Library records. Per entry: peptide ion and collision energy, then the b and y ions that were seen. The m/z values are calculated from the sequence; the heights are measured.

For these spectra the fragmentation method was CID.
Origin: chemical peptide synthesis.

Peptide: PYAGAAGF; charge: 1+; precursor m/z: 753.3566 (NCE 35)
Masse 261.1234, Int. 80 b2
Masse 294.1448, Int. 50 y3
Masse 332.1605, Int. 170 b3
Masse 365.1819, Int. 20 y4
Masse 389.1819, Int. 230 b4
Masse 422.2034, Int. 90 y5
Masse 460.2191, Int. 519 b5
Masse 493.2405, Int. 270 y6
Masse 531.2562, Int. 999 b6
Masse 588.2776, Int. 549 b7
Masse 656.3038, Int. 80 y7

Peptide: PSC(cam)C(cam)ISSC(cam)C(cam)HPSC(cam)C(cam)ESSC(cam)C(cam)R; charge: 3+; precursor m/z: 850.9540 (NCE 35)
Masse 335.1496, Int. 30 y2
Masse 345.1227, Int. 40 b3
Masse 495.1802, Int. 50 y3
Masse 505.1534, Int. 60 b4
Masse 559.6777, Int. 30 y8 2+
Masse 582.2123, Int. 50 y4
Masse 603.1937, Int. 40 y9 2+
Masse 618.2374, Int. 80 b5
Masse 625.2145, Int. 80 b10 2+
Masse 651.7202, Int. 230 y10 2+
Masse 669.2443, Int. 90 y5
Masse 673.7408, Int. 40 b11 2+
Masse 705.2695, Int. 40 b6
Masse 717.2569, Int. 50 b12 2+
Masse 720.2496, Int. 90 y11 2+
Masse 792.3015, Int. 60 b7
Masse 797.2722, Int. 230 b13 2+
Masse 798.2869, Int. 90 y6
Masse 800.2649, Int. 100 y12 2+
Masse 877.2875, Int. 20 b14 2+
Masse 880.2802, Int. 120 y13 2+
Masse 923.7963, Int. 370 y14 2+
Masse 941.8088, Int. 50 b15 2+
Masse 952.3322, Int. 20 b8
Masse 958.3176, Int. 190 y7
Masse 967.3123, Int. 999 y15 2+
Masse 985.3248, Int. 40 b16 2+
Masse 1023.8543, Int. 470 y16 2+
Masse 1028.8408, Int. 20 b17 2+
Masse 1103.8696, Int. 500 y17 2+
Masse 1108.8562, Int. 30 b18 2+
Masse 1112.3628, Int. 50 b9
Masse 1118.3481, Int. 50 y8
Masse 1183.8849, Int. 380 y18 2+
Masse 1188.8715, Int. 20 b19 2+
Masse 1205.3802, Int. 60 y9
Masse 1227.4010, Int. 390 y19 2+
Masse 1249.4218, Int. 140 b10
Masse 1302.4330, Int. 320 y10
Masse 1439.4919, Int. 20 y11

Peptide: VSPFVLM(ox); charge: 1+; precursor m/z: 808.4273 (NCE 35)
Masse 279.1373, Int. 30 y2
Masse 378.2057, Int. 40 y3
Masse 431.2289, Int. 40 b4
Masse 530.2973, Int. 220 b5
Masse 622.3269, Int. 999 y5
Masse 643.3813, Int. 390 b6
Masse 709.3589, Int. 30 y6

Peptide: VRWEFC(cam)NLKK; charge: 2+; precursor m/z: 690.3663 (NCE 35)
Masse 256.1768, Int. 30 b2
Masse 275.2078, Int. 40 y2
Masse 331.6863, Int. 70 y5 2+
Masse 359.6872, Int. 70 b5 2+
Masse 388.2918, Int. 190 y3
Masse 405.2206, Int. 30 y6 2+
Masse 439.7025, Int. 60 b6 2+
Masse 442.2561, Int. 90 b3
Masse 469.7419, Int. 200 y7 2+
Masse 496.7240, Int. 380 b7 2+
Masse 502.3347, Int. 969 y4
Masse 553.2660, Int. 80 b8 2+
Masse 562.7815, Int. 90 y8 2+
Masse 571.2987, Int. 320 b4
Masse 617.3135, Int. 140 b9 2+
Masse 640.8320, Int. 120 y9 2+
Masse 662.3654, Int. 999 y5
Masse 718.3671, Int. 70 b5
Masse 878.3978, Int. 400 b6
Masse 938.4764, Int. 50 y7
Masse 992.4407, Int. 380 b7
Masse 1105.5248, Int. 350 b8
Masse 1124.5558, Int. 10 y8
Masse 1233.6198, Int. 719 b9